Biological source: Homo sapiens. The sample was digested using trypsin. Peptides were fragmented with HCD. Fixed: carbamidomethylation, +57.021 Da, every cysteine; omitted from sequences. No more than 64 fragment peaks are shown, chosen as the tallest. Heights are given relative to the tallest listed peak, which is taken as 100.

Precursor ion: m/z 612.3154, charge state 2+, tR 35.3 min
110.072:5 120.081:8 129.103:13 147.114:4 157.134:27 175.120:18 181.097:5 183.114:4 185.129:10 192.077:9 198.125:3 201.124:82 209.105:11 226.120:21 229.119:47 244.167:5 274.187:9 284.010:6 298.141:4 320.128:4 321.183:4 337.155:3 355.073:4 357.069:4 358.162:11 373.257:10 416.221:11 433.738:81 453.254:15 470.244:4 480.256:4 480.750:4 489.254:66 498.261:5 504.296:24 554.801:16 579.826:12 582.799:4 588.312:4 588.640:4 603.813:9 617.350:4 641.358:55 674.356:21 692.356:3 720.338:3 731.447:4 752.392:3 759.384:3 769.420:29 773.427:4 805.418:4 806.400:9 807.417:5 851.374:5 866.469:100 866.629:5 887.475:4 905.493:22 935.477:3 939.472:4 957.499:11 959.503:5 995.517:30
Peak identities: 175.12: y(1) | 274.19: y(2) | 373.26: y(3) | 504.30: y(4) | 641.36: y(5) | 321.18: y(5)^2 | 769.42: y(6) | 866.47: y(7) | 433.74: y(7)^2 | 358.16: b(3) | 720.34: b(6) | 851.37: b(7) | 752.39: y(6)-NH3 | 692.36: int PQHMVV | 110.07: immonium H
Likeliest peptide: [Acetyl]-DLSPQHMVVR [almost certain, 99%]
Calculated mass: 1222.6128 Da
Error: +2.8 ppm
Intensity explained: 39%
From protein: Histidine--tRNA ligase, mitochondrial (HARS2, P49590)
Organism: Homo sapiens
Neutral mass: 1222.616 Da